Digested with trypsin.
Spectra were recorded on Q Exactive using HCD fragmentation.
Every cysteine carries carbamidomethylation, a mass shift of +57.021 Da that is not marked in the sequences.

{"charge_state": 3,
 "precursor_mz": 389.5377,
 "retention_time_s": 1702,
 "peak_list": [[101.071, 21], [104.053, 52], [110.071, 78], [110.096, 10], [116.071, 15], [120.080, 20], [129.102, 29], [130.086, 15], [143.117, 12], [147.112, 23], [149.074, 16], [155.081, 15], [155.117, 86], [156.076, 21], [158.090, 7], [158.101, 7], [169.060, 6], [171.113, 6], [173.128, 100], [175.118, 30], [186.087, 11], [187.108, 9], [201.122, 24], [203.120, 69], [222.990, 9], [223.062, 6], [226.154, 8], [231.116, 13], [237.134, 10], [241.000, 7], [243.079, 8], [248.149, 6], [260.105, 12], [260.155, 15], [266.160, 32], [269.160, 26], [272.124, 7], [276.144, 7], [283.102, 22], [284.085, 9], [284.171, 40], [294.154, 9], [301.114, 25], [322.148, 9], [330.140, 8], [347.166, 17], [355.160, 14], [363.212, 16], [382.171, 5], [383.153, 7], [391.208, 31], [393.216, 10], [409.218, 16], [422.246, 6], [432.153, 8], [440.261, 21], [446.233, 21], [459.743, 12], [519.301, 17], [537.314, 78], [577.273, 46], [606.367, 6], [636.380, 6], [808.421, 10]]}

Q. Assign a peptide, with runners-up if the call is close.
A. VMQGDVPGVHK
Reliability: secure, 99%

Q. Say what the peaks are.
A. 101.071 = immonium Q | 104.053 = immonium M | 110.071 = immonium H | 129.102 = y_1-H2O | 130.086 = y_1-NH3 | 147.112 = y_1 | 203.120 = a_2 | 231.116 = b_2 | 266.160 = y_2-H2O | 269.160 = y_5²⁺ | 272.124 = int GDV | 284.171 = y_2 | 294.154 = int GVH | 301.114 = int QGD | 391.208 = int PGVH | 422.246 = y_4-H2O | 432.153 = int MQGD | 440.261 = y_4 | 459.743 = y_9-H2O²⁺ | 537.314 = y_5 | 636.380 = y_6 | 808.421 = y_8

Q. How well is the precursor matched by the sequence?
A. Theory gives m/z 389.5377; the error is then -0.1 ppm.

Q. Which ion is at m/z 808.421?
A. The peak at m/z 808.421 comes from y_8, that is, the last 8 residues (GDVPGVHK), charge 1+.